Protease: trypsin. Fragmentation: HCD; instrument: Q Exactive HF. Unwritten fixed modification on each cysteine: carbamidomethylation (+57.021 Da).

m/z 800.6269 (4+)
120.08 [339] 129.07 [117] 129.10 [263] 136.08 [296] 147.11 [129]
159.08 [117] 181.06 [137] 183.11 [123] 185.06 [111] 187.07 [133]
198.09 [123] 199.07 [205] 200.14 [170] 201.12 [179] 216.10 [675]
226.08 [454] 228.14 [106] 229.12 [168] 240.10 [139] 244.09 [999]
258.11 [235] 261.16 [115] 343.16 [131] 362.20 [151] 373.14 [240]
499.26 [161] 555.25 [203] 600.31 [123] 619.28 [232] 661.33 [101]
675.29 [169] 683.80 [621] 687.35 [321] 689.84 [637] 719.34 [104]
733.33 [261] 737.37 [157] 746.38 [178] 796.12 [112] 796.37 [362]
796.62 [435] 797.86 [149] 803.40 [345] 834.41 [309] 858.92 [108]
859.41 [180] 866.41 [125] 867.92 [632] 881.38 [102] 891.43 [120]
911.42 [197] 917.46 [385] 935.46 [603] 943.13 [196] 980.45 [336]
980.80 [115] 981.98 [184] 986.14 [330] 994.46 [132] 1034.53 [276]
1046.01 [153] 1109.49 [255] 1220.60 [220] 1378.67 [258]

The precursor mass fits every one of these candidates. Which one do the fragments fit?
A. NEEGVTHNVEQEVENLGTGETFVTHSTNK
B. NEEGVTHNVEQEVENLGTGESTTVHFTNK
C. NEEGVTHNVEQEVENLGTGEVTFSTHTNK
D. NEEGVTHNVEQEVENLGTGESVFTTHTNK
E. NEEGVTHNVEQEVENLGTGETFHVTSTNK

C, namely NEEGVTHNVEQEVENLGTGEVTFSTHTNK.

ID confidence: 99%
Assigned peaks:
120.08,imm F
129.10,y1-H2O+
147.11,y1+
159.08,int. GT
183.11,int. VT-H2O
187.07,int. EG
200.14,int. NL-CO
201.12,int. VT
216.10,a2+
226.08,b2-H2O+
228.14,int. NL
229.12,int. VE
240.10,int. EQ-H2O
244.09,b2+
258.11,int. EQ
261.16,y2+
343.16,int. NVE
362.20,y3+
373.14,b3+
499.26,y4+
555.25,b10++
600.31,y5+
619.28,b11++
661.33,y12++
675.29,b12-NH3++
683.80,b12++
687.35,y6+
689.84,y13++
733.33,b13++
746.38,y14++
796.12,p-H2O++++
796.37,p-NH3++++
796.62,p-NH3++++ 13C
797.86,b14++
803.40,y15++
834.41,y7+
858.92,y16-H2O++
859.41,y16-NH3++
867.92,y16++
881.38,b8+
911.42,b16++
917.46,y17++
935.46,y8+
943.13,y26+++
980.45,b9+
981.98,y18++
986.14,y27+++
1034.53,y9+
1046.01,y19++
1109.49,b10+
1220.60,y11+
1378.67,y13+